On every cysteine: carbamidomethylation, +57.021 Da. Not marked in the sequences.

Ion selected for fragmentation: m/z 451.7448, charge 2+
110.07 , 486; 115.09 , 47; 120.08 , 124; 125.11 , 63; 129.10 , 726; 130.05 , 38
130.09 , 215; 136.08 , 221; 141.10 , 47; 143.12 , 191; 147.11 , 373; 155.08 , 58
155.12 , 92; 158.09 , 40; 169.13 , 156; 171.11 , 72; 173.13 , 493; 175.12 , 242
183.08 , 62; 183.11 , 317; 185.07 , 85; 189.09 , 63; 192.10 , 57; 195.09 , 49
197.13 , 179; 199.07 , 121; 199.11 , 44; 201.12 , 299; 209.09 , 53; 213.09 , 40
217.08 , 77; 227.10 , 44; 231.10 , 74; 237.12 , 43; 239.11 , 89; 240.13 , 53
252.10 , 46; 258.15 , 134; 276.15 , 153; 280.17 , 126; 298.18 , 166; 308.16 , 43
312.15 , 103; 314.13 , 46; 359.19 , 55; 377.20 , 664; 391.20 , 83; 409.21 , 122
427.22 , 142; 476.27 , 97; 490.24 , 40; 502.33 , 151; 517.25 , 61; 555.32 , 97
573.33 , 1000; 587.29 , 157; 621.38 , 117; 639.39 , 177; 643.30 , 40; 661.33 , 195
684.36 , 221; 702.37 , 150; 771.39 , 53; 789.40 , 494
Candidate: LSEPVTEK
Posterior probability: 99%
Modifications: none | Elemental formula: C39H67N9O15 | Mass error: -0.7 ppm | Cleavages seen: 7 of 7 | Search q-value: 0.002 | Precursor neutral mass: 901.475 Da
Fragment ions:
y1 +K 147.11
y2 +E 276.15
y3 +T 377.20
y4 +V 476.27
y5 +P 573.33
y6 +E 702.37
y7 +S 789.40
b2 +LS 201.12
b4 +EP 427.22
y1-H2O 129.10
y1-NH3 130.09
y2-H2O 258.15
y3-H2O 359.19
y5-H2O 555.32
y6-H2O 684.36
y7-H2O 771.39
b2-H2O 183.11
b3-H2O 312.15
b4-H2O 409.21
a2 173.13
PV-CO internal 169.13
SE-CO internal 189.09
PV internal 197.13
SE-H2O internal 199.07
EP-CO internal 199.11
TE-H2O internal 213.09
SE internal 217.08
EP internal 227.10
TE internal 231.10
PVT-H2O internal 280.17
PVT internal 298.18
SEP internal 314.13

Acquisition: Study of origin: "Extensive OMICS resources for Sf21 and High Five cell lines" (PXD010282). The study covers Spodoptera frugiperda and Trichoplusia ni. Digest: trypsin. The software merged each recognised isotope cluster into one peak at charge 1.